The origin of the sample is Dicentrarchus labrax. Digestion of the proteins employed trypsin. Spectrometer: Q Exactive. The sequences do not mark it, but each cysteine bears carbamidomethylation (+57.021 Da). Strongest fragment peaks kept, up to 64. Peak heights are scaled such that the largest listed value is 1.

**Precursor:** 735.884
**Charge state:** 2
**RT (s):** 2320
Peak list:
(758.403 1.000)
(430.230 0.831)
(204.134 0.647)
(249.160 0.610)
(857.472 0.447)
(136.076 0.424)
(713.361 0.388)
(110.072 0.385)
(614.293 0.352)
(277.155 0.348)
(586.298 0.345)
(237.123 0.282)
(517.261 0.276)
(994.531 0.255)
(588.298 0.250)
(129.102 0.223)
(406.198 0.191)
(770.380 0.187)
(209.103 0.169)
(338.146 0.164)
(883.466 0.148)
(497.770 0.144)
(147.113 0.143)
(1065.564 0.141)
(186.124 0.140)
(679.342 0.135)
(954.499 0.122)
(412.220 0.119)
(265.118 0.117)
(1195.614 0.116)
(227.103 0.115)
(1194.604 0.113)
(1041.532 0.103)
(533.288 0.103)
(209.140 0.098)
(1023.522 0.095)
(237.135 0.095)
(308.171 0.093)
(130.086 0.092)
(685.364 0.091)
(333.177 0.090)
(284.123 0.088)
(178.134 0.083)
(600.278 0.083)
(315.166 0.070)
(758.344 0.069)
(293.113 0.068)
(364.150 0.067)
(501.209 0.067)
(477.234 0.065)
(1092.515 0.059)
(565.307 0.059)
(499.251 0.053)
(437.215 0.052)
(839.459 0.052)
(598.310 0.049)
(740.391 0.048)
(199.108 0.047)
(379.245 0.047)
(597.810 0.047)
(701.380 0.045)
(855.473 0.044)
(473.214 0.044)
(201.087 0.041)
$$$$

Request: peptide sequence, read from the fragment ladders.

Taking the precursor at m/z 735.884 with its charge of 2+, we get a neutral mass of 1469.753 Da.

Series: y; read from: C-terminus; start: water plus a proton (19.018):
y1 147.113: +128.095 = K
y2 204.134: +57.021 = G
y3 333.177: +129.043 = E
y4 430.230: +97.053 = P
y5 517.261: +87.031 = S
y6 588.298: +71.037 = A
y7 701.380: +113.082 = L/I
y8 758.403: +57.023 = G
y9 857.472: +99.069 = V
y10 994.531: +137.059 = H
y11 1065.564: +71.033 = A
y12 1194.604: +129.040 = E
What is left from the last y ion to MH+: 276.16 = a gap that may be L/I + Y (this step gives no order)

b ladder, read from the N-terminal end, beginning with a proton (1.007):
b2 277.155: +276.148 = a gap that may be L/I + Y (this step gives no order)
b3 406.198: +129.043 = E
b4 477.234: +71.036 = A
b5 614.293: +137.059 = H
b6 713.361: +99.068 = V
b7 770.380: +57.019 = G
b8 883.466: +113.086 = L/I
b9 954.499: +71.033 = A
b10 1041.532: +87.033 = S

Sequence with mass gaps: {276.148}EAHVGLASPEGK. Mass does not tell L from I, so L stands for either.

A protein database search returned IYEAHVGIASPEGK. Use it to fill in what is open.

- IY: calculated 276.147, observed 276.148
Whole peptide: calculated 1469.751 Da, measured 1469.753.

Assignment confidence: 99%
Explained peaks: y1 147.113 | y2 204.134 | y3 333.177 | y4 430.230 | y5 517.261 | y6 588.298 | y7 701.380 | y8 758.403 | y9 857.472 | y10 994.531 | y10++ 497.770 | y11 1065.564 | y11++ 533.288 | y12 1194.604 | y12++ 597.810 | y13++ 679.342 | b2 277.155 | b3 406.198 | b4 477.234 | b5 614.293 | b6 713.361 | b7 770.380 | b8 883.466 | b9 954.499 | b10 1041.532 | y1-H2O 129.102 | y1-NH3 130.086 | y2-H2O 186.124 | y3-H2O 315.166 | y4-H2O 412.220 | y5-H2O 499.251 | y8-H2O 740.391 | y9-H2O 839.459 | b10-H2O 1023.522 | a2 249.160 | a5 586.298 | a6 685.364 | a8 855.473 | int. PE-CO 199.108 | int. EA 201.087 | int. AH 209.103 | int. HV-CO 209.140 | int. PE 227.103 | int. HV 237.135 | int. YE-CO 265.118 | int. PEG 284.123 | int. YE 293.113 | int. AHV 308.171 | int. EAH 338.146 | int. YEA 364.150 | int. EAHV 437.215 | int. YEAH 501.209 | imm. H 110.072 | imm. Y 136.076 | y12++ M+1 598.310 | y12 M+1 1195.614